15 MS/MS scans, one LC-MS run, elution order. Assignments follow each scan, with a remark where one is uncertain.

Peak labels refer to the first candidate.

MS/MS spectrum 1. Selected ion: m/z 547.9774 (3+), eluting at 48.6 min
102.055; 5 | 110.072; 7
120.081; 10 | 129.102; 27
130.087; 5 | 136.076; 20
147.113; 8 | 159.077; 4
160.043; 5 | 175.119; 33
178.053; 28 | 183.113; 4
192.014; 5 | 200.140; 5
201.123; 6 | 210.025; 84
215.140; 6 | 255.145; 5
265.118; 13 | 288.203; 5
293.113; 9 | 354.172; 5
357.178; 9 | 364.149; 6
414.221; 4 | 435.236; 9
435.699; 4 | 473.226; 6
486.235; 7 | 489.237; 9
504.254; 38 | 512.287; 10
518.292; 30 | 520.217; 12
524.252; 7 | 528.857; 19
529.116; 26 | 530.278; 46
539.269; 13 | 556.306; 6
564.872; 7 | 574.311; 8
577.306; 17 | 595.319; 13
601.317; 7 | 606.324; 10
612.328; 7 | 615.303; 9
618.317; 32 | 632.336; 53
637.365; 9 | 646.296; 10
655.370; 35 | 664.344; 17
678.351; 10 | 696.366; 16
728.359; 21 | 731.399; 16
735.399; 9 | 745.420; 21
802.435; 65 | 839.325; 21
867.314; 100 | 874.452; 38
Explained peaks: 632.336 = y6, 874.452 = y8, 655.370 = b6, 518.292 = y5, 129.102 = y1-18, 745.420 = y7, 615.303 = y6-17, 637.365 = b6-18, 357.178 = LDQ internal, 147.113 = y1, 556.306 = b5, 130.087 = y1-17, 102.055 = E immonium, 200.140 = b2, 183.113 = b2-17
Best hit: AKLDQVIELNGGKEK, 99%
Molecular formula: C71H124N20O24
Bond coverage: 8 of 14

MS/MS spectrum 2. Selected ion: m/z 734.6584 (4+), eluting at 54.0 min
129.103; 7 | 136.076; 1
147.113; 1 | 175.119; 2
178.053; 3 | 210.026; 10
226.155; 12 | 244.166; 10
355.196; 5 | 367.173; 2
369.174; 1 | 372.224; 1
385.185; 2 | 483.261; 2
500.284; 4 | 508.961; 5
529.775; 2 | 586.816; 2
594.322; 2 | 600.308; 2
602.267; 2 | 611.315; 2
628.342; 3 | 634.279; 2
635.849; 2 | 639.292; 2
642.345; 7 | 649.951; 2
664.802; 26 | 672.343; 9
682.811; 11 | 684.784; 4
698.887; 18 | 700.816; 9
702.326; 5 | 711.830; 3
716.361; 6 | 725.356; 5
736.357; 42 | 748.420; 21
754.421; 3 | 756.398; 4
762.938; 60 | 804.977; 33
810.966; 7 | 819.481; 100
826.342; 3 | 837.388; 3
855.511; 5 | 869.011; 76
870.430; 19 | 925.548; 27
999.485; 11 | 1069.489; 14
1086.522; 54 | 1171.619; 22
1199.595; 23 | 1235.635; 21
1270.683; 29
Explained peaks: 819.481 = b16^2+, 869.011 = b17^2+, 762.938 = b15^2+, 1086.522 = y9, 925.548 = b18^2+, 1199.595 = y10, 870.430 = y7, 1069.489 = y9-17, 226.155 = y2-18, 999.485 = y8, 244.166 = y2, 129.103 = y1-18, 810.966 = b16-17^2+, 355.196 = y3-17, 508.961 = b15^3+, 756.398 = y6, 500.284 = y4, 754.421 = b15-17^2+, 628.342 = y5, 594.322 = PKPEAA internal, 611.315 = y5-17, 483.261 = y4-17, 385.185 = QQQ internal, 600.308 = y10^2+, 372.224 = y3, 147.113 = y1
Best hit: KLPKPEAAPRPPQGGIVLSENQQQQPK, 90%
Molecular formula: C129H215N39O39
Bond coverage: 12 of 26
Protein: Uncharacterized protein (CHLRE_12g517400v5, A8J6A0)
Protein positions: 171-197

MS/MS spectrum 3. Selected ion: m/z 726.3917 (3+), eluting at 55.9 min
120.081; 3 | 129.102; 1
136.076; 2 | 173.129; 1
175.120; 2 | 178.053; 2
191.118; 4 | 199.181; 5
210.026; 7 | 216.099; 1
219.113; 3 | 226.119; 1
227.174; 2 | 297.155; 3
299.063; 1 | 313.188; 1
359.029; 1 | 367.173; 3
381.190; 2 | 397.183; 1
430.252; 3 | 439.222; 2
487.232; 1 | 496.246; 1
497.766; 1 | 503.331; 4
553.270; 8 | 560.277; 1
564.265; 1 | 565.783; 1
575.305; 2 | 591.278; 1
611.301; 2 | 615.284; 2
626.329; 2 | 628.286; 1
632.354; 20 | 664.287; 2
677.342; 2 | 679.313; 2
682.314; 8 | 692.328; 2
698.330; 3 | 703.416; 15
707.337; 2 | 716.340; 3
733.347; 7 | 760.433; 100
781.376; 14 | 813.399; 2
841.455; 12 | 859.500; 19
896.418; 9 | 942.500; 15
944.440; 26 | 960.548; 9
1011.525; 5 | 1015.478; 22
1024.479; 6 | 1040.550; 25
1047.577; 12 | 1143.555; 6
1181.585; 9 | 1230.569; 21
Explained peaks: 760.433 = y7, 859.500 = y8, 942.500 = b8, 703.416 = y6, 1047.577 = y10, 841.455 = b7, 960.548 = y9, 1011.525 = b9-18, 199.181 = a2, 503.331 = y4, 430.252 = y8^2+, 136.076 = Y immonium, 227.174 = b2, 129.102 = y1-18
Best hit: LIYSHNLTSTSTVGAEVTRK, 90%
Molecular formula: C94H157N27O32
Bond coverage: 9 of 19
Protein: Uncharacterized protein (CHLRE_05g241950v5, A8I528)
Protein positions: 187-206

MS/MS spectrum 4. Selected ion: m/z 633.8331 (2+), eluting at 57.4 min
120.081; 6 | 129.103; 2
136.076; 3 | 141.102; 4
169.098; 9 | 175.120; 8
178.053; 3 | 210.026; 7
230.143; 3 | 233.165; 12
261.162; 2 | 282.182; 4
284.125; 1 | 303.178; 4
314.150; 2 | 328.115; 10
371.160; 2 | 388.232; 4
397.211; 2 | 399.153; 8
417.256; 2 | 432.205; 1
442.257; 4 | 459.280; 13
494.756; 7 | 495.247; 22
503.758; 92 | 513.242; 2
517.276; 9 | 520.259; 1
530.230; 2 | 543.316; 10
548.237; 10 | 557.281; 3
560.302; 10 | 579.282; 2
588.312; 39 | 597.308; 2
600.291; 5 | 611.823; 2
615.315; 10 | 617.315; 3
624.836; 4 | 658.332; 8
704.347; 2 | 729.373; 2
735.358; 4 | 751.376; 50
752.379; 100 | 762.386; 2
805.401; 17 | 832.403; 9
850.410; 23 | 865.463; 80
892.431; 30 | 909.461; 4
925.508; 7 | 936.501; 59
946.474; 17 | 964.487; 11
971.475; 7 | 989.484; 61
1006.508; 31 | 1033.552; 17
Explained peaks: 503.758 = y8^2+, 989.484 = y8-17, 936.501 = a8, 1006.508 = y8, 892.431 = y7-17, 495.247 = y8-17^2+, 805.401 = y6-17, 946.474 = b8-18, 459.280 = y3, 233.165 = a2, 964.487 = b8, 560.302 = y9^2+, 548.237 = PSFTD internal, 658.332 = y5-17, 175.120 = y1, 494.756 = y8-18^2+, 120.081 = F immonium, 909.461 = y7, 303.178 = y2, 442.257 = y3-17, 557.281 = y4-17, 261.162 = b2
Best hit: FLPSFTDRQR, 99%
Molecular formula: C57H87N17O16
Bond coverage: 6 of 9
Protein: Alpha-1,3/1,6-mannosyltransferase ALG2 (CHLRE_02g095147v5, A0A2K3E1V4)
Protein positions: 324-333

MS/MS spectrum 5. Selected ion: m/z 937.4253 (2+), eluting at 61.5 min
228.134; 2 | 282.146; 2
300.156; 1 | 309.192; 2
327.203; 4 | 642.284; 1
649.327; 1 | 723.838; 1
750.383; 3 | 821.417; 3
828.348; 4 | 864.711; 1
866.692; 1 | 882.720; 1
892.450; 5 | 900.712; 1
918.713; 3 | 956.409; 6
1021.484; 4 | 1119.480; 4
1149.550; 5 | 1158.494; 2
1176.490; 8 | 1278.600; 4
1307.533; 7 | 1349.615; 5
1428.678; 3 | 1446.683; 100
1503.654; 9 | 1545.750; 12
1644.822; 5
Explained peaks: 1503.654 = y14, 1176.490 = y11, 1307.533 = y12, 956.409 = y9, 828.348 = y7, 1119.480 = y10, 282.146 = b3-18, 300.156 = b3, 642.284 = y5
Best hit: EVAAPVMGYGAGETEQQH, 90%
Molecular formula: C79H120N22O29S
Bond coverage: 8 of 17
Protein: Glycosyltransferase subfamily 4-like N-terminal domain-containing protein (CHLRE_12g516550v5, A0A2K3D3T2)
Protein positions: 375-392
Probable second peptide in the scan: QVVVPAEQEAATAASTSGR (2+), giving 228.134 = b2, 327.203 = b3, 649.327 = y7, 821.417 = y9, 892.450 = y10, 1149.550 = y12, 1278.600 = y13, 1446.683 = y15, 1545.750 = y16, 1644.822 = y17

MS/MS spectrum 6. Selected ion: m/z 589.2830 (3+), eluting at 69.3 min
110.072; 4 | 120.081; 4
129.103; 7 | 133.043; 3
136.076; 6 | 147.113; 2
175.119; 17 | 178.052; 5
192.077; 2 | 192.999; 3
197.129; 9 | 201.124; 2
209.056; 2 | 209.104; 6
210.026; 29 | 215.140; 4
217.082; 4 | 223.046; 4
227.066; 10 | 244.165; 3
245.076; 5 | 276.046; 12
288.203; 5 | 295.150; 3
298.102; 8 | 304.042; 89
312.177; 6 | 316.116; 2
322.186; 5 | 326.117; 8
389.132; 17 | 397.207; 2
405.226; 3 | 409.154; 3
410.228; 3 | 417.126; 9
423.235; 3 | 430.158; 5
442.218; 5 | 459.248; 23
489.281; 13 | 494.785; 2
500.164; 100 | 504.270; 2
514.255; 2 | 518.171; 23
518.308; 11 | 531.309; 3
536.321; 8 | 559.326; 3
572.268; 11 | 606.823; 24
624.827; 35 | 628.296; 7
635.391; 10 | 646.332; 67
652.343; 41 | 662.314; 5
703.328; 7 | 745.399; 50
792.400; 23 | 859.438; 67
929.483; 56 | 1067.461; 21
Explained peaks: 652.343 = y5, 792.400 = y7-64, 1067.461 = y9-64, 175.119 = y1, 489.281 = y4, 518.308 = b5-18, 635.391 = b6, 536.321 = b5, 209.104 = b2, 136.076 = Y immonium, 322.186 = b3, 288.203 = y2, 110.072 = H immonium, 405.226 = b4-18, 423.235 = b4, 133.043 = C(cam) immonium
Best hit: AHLTLVC[Carbamidomethyl]DGM[Oxidation]YSNLR, 90%
Molecular formula: C74H120N22O24S2
Bond coverage: 9 of 14
Protein: Squalene monooxygenase (CHLRE_17g734644v5, A0A2K3CR99)
Protein positions: 198-212

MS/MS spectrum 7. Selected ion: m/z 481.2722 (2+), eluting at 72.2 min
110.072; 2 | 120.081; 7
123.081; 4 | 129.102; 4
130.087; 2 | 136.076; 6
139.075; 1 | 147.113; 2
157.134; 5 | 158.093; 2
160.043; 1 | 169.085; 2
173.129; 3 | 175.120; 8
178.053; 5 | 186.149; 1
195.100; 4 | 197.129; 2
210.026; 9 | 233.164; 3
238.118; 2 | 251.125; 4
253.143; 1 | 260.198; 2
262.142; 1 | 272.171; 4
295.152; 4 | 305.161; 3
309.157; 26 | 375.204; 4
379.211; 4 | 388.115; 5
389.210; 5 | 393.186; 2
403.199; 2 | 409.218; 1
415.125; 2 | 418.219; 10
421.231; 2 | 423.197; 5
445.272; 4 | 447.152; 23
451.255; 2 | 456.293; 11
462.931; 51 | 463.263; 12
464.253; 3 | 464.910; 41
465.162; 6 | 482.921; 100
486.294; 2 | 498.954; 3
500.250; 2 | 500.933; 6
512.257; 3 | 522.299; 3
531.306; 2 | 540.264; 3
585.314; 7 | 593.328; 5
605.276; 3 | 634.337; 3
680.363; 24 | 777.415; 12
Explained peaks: 680.363 = y6, 777.415 = y7, 120.081 = F immonium, 593.328 = y5, 389.210 = y7^2+, 157.134 = a2, 129.102 = y1-18, 522.299 = y4, 147.113 = y1, 130.087 = y1-17, 262.142 = y2
Best hit: ALPSAFLDK, 65%; else AIPSAFLDK, 25%

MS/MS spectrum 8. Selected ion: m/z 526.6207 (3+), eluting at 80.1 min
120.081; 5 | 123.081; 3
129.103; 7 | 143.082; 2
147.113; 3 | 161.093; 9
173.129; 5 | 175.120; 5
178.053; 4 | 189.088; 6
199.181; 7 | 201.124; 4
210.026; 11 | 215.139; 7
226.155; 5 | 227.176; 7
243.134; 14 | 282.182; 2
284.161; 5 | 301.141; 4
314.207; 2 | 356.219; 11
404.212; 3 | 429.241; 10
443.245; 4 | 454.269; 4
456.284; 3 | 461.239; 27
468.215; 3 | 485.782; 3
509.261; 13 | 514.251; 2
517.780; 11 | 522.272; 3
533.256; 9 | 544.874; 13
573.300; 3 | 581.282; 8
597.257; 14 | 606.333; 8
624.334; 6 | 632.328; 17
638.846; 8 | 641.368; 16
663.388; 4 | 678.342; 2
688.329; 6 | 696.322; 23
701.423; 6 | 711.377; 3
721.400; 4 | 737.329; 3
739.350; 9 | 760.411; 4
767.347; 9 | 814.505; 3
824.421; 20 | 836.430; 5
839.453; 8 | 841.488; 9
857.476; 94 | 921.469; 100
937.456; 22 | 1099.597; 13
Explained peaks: 921.469 = y8, 857.476 = y8-64, 461.239 = y8^2+, 696.322 = y6, 824.421 = y7, 632.328 = y6-64, 597.257 = y5, 1099.597 = y10-64, 509.261 = y9-17^2+, 356.219 = LLE internal, 517.780 = y9^2+, 429.241 = y8-64^2+, 161.093 = y3^2+, 533.256 = y5-64, 638.846 = y11^2+, 129.103 = y1-18, 189.088 = b2, 284.161 = b3-18, 454.269 = PKVE internal, 485.782 = y9-64^2+, 468.215 = y4, 147.113 = y1, 573.300 = y10-18^2+, 404.212 = y4-64, 314.207 = SLL internal
Best hit: TSLLELPKVEM[Oxidation]SSK, 99%
Molecular formula: C68H120N16O24S
Bond coverage: 10 of 13
Protein: Uncharacterized protein (CHLRE_01g020350v5, A8HPU2)
Protein positions: 174-187

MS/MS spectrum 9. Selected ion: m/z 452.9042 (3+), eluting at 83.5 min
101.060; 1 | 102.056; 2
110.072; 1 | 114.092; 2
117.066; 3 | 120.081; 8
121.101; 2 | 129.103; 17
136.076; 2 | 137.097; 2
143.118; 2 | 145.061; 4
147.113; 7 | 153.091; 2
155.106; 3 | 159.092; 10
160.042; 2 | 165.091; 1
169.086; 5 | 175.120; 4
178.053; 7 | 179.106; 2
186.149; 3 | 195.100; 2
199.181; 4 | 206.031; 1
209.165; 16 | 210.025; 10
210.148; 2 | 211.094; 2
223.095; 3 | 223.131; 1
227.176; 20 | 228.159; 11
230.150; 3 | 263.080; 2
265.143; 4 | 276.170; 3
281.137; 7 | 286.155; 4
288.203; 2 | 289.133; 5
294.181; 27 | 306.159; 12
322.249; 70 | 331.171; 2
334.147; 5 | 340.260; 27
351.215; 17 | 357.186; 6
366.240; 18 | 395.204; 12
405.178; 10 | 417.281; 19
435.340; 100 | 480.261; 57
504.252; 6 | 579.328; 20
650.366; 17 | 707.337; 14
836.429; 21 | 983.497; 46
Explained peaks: 480.261 = y3, 983.497 = y8, 294.181 = y2, 836.429 = y7, 579.328 = y4, 129.103 = y1-18, 650.366 = y5, 707.337 = b7, 159.092 = W immonium, 405.178 = FGEA internal, 120.081 = F immonium, 147.113 = y1, 281.137 = b6-17^2+, 145.061 = b2, 276.170 = y2-18, 117.066 = a2, 102.056 = E immonium
Best hit: SGTKFGEAVWFK, 99%
Molecular formula: C65H93N15O17
Bond coverage: 8 of 11

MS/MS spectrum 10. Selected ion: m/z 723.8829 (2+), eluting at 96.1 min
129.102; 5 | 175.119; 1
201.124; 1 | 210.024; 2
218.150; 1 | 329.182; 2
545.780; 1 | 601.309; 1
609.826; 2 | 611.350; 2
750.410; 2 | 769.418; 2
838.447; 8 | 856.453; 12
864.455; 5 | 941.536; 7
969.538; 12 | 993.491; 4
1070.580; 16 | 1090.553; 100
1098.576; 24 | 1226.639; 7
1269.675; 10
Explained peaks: 1090.553 = y9, 1070.580 = b9, 864.455 = y7, 993.491 = y8, 609.826 = y10^2+, 750.410 = y6, 601.309 = y10-17^2+, 545.780 = y9^2+, 201.124 = a2, 175.119 = y1
Best hit: DLKPENFLLSDR, 99%
Molecular formula: C64H103N17O21
Bond coverage: 7 of 11
Protein: Uncharacterized protein (CHLRE_17g705000v5, A8IPQ9)
Protein positions: 295-306

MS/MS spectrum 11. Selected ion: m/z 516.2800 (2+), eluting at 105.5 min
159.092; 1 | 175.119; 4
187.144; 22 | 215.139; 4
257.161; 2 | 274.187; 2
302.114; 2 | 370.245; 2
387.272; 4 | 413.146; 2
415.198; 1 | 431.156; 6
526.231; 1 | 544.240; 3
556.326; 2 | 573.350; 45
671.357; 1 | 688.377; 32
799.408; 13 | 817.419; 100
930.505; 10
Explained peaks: 817.419 = y6, 573.350 = y4, 688.377 = y5, 187.144 = a2, 799.408 = y6-18, 930.505 = y7, 431.156 = EDW internal, 215.139 = b2, 387.272 = y3, 175.119 = y1, 544.240 = LEDW internal, 274.187 = y2, 413.146 = EDW-18 internal, 556.326 = y4-17, 302.114 = DW internal, 257.161 = y2-17, 370.245 = y3-17, 159.092 = W immonium, 415.198 = DWL internal, 671.357 = y5-17
Best hit: TLEDWLVR, 99%
Molecular formula: C47H74N12O14
Bond coverage: 7 of 7
Protein: Uncharacterized protein (CHLRE_09g398700v5, A0A2K3DCZ6)
Protein positions: 303-310

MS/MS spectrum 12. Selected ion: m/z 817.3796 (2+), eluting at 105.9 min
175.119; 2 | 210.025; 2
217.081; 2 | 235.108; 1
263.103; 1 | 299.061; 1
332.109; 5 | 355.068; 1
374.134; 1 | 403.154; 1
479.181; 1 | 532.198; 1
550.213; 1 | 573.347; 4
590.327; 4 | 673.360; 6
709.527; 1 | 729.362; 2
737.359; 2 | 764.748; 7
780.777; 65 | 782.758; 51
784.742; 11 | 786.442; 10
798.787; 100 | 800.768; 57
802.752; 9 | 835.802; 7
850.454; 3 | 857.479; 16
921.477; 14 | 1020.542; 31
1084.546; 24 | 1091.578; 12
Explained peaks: 1020.542 = y9-64, 1084.546 = y9, 857.479 = y8-64, 921.477 = y8, 1091.578 = y10-64, 786.442 = y7-64, 673.360 = y6-64, 332.109 = b3, 590.327 = y5, 850.454 = y7, 737.359 = y6, 217.081 = b2, 175.119 = y1, 532.198 = b5-18, 550.213 = b5, 479.181 = b4
Best hit: SEDFAYAIM[Oxidation]SNLTR, 90%
Molecular formula: C70H108N18O25S
Bond coverage: 9 of 13
Protein: mitochondrial processing peptidase (CHLRE_12g523850v5, A8J5P7)
Protein positions: 380-393

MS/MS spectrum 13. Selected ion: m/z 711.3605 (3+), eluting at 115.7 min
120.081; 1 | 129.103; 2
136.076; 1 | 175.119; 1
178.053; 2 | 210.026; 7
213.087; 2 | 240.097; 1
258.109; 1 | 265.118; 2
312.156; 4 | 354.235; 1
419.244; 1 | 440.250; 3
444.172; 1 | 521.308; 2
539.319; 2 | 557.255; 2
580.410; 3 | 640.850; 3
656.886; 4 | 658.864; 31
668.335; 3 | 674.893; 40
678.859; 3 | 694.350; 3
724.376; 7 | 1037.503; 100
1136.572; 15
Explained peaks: 1037.503 = y9, 1136.572 = y10, 724.376 = y6, 312.156 = PDV internal, 440.250 = PDVK internal, 539.319 = PDVKV internal, 213.087 = PD internal, 557.255 = b5, 444.172 = b4, 175.119 = y1, 120.081 = F immonium, 258.109 = EQ internal, 419.244 = y3, 240.097 = EQ-18 internal
Best hit: ADEQLPDVKVPTDSFAPFR, 90%
Molecular formula: C96H146N24O31
Bond coverage: 7 of 18
Protein: Putative sphingomylinase (SM, Q0ZAI8)
Protein positions: 145-163

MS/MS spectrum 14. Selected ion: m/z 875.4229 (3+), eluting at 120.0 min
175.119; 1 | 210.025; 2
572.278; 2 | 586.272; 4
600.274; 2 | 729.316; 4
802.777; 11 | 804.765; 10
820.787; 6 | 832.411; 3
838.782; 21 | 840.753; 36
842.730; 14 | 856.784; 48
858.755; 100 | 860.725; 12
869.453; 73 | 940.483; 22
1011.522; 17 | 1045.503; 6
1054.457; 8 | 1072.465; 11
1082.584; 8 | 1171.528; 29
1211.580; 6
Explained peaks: 869.453 = y7, 1171.528 = b10, 940.483 = y8, 1011.522 = y9, 1072.465 = b9, 1054.457 = b9-18, 586.272 = b10^2+, 729.316 = b6, 832.411 = y15-17^2+, 600.274 = b5, 572.278 = y4, 175.119 = y1
Best hit: AHEYVEQSQVIEEAAAPLSAYYR, 90%
Molecular formula: C117H174N30O39
Bond coverage: 9 of 22
Protein: Terpene cyclase/mutase family member (CHLRE_01g011100v5, A0A2K3E5J2)
Protein positions: 440-462

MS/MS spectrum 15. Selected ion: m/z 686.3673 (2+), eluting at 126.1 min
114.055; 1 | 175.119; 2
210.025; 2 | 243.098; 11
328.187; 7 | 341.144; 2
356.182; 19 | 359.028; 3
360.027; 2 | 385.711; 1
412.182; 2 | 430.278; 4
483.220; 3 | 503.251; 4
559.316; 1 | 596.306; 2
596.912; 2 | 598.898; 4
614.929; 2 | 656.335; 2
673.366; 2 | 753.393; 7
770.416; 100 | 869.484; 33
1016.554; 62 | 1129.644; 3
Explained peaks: 770.416 = y7, 1016.554 = y9, 869.484 = y8, 356.182 = b3, 243.098 = b2, 753.393 = y7-17, 328.187 = a3, 430.278 = y4, 503.251 = b4, 1129.644 = y10, 483.220 = PNEAA internal, 412.182 = PNEA internal, 673.366 = y6, 656.335 = y6-17, 341.144 = PNE internal, 175.119 = y1, 596.306 = PNEAAL internal, 559.316 = y5, 114.055 = b1, 385.711 = y7^2+
Best hit: [Acetyl]-AEIFVPNEAALR, 99%
Molecular formula: C62H98N16O19
Bond coverage: 9 of 11
Protein: Uncharacterized protein (CHLRE_18g749397v5, A0A2K3CNJ8)
Protein positions: 2-13

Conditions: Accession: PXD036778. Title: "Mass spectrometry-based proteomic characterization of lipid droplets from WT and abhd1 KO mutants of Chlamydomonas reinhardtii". Taxonomy: Chlamydomonas reinhardtii. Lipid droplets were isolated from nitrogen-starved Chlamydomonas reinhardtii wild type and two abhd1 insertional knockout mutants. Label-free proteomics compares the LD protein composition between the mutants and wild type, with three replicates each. Lipid droplets isolated by sucrose gradient flotation from French-press lysed N-starved cells, detergent and salt washed, trypsin digested, nanoLC-MS/MS on Q Exactive HF, label-free. Recorded for this sample: material: isolated lipid droplets; treatment: nitrogen starvation; genotype: abhd1-1 knockout. The digestion used trypsin. Instrument for these spectra: Q Exactive HF.